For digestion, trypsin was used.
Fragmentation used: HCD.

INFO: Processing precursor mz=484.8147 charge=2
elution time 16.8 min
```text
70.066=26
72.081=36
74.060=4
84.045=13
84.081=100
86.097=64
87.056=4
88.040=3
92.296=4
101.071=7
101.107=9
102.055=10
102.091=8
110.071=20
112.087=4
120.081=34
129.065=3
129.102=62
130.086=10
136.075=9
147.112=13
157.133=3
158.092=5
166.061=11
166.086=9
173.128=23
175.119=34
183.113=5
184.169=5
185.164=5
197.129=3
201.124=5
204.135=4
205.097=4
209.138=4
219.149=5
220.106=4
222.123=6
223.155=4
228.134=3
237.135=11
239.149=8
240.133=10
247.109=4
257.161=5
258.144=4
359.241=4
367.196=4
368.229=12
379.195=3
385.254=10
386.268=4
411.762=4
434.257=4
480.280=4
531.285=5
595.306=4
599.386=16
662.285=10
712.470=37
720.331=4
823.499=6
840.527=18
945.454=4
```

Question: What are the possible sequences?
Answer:
- KQLLTPLR: 99%

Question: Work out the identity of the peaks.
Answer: 70.066 imm P; 74.060 imm T; 84.045 imm Q-NH3; 84.081 imm K-NH3; 86.097 imm L/I; 101.071 imm Q; 101.107 a1; 112.087 imm R-NH3; 158.092 y1-NH3; 175.119 y1; 239.149 b2-H2O; 240.133 b2-NH3; 257.161 b2; 368.229 y3-NH3; 385.254 y3; 411.762 y7-H2O++; 599.386 y5; 712.470 y6; 823.499 y7-NH3; 840.527 y7

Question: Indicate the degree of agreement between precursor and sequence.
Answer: Calculated m/z: 484.8162; error: -3.1 ppm.